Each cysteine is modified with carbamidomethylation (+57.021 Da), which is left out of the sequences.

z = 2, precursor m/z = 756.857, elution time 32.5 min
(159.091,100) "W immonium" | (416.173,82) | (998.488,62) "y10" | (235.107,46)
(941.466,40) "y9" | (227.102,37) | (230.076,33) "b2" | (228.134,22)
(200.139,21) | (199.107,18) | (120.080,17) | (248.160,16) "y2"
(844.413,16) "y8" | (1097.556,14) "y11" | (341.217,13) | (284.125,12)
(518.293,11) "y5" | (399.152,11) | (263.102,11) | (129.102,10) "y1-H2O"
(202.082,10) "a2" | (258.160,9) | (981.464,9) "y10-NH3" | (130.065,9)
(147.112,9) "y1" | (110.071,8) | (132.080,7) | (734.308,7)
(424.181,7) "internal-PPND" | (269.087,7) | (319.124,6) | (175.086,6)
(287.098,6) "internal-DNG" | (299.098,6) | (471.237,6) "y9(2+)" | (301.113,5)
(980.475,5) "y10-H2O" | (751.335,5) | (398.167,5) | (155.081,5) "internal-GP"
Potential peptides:
* NDWVGPPNDNGVTK (0.99)
Modified residues: none
Elemental formula: C65H97N19O23
Monoisotopic mass: 1511.7005 Da
Matched intensity: 49%
Bond coverage: 8 of 13
Protein: Alpha-amylase 1A (AMY1A, P0DUB6)
Position in protein: 370-383
Neutral mass: 1511.699 Da
Residues whose order the peaks leave open: N1-D2, P7-D9, N10-V12

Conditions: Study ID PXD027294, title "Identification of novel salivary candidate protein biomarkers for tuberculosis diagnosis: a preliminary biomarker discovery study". organism=Homo sapiens. Recorded for this sample: material: saliva. The peptides come from proteins digested with trypsin. MS2 spectra: HCD, acquired on Q Exactive.